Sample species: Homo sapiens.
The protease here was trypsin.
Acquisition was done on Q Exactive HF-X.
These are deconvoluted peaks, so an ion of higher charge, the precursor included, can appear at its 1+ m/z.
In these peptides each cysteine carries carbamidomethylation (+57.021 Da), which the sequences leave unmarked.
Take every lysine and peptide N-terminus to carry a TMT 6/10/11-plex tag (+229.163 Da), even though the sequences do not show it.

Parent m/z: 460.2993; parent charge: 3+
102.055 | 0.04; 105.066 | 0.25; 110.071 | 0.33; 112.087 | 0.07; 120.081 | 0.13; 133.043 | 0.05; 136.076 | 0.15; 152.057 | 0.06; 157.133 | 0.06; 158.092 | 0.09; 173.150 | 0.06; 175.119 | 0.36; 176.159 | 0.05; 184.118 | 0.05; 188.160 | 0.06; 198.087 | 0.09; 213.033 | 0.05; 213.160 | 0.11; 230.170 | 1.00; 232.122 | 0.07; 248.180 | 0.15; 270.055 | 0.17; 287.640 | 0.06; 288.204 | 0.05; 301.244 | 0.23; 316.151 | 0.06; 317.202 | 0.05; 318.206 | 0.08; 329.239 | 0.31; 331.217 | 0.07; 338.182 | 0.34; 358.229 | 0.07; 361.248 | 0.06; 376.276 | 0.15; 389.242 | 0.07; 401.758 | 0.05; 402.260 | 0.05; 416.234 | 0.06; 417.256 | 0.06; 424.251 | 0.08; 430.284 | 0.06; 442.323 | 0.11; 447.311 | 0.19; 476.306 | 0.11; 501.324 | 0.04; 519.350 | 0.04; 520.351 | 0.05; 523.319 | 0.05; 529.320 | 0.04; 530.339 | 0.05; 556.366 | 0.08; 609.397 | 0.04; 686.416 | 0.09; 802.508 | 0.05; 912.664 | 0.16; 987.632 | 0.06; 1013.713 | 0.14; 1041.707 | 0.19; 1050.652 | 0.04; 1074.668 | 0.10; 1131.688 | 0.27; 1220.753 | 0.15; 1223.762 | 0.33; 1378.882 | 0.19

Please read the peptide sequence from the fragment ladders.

Precursor neutral mass is 1377.876 Da (m/z 460.2993, charge state 3+).

y ladder as read from the C-terminus, with water plus a proton (19.018) as the base:
y1 175.119: +156.101 = R
y2 338.182: +163.063 = Y
y(n) 1050.652: +712.470 = unidentified residues
Delta mass, final y ion to intact peptide (MH+): 328.23 = V with the terminal +229.16

Reading the b ions from the N-terminus, with a proton (1.007) as the start:
b1 329.239: +328.232 = V with the terminal +229.16
b2 442.323: +113.084 = L/I
b4 912.664: +470.341 = a gap (could be K(+229.16) + L/I, in either order)
b5 1041.707: +129.043 = E
MH+ less water exceeds the last b ion by 319.17, corresponding to a gap (could be R + Y, in either order)

Reading, N- to C-terminus: VL[470.341 Da]EYR (unresolved stretches are given as masses). Any L could be I.

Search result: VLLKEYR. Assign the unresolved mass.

The gap of 470.341 is LK[+229.1629], calculated 470.342.
The whole peptide comes to 1377.875 Da, against 1377.876 measured.

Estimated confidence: 0.95
What each peak is:
E immonium: 102.055
R-17 immonium: 112.087
Y immonium: 136.076
y1-17: 158.092
y1: 175.119
tag ion: 230.170
a1: 301.244
b1: 329.239
y2: 338.182
b2: 442.323
b4: 912.664
a5: 1013.713
b5: 1041.707
y6: 1050.652
p: 1378.882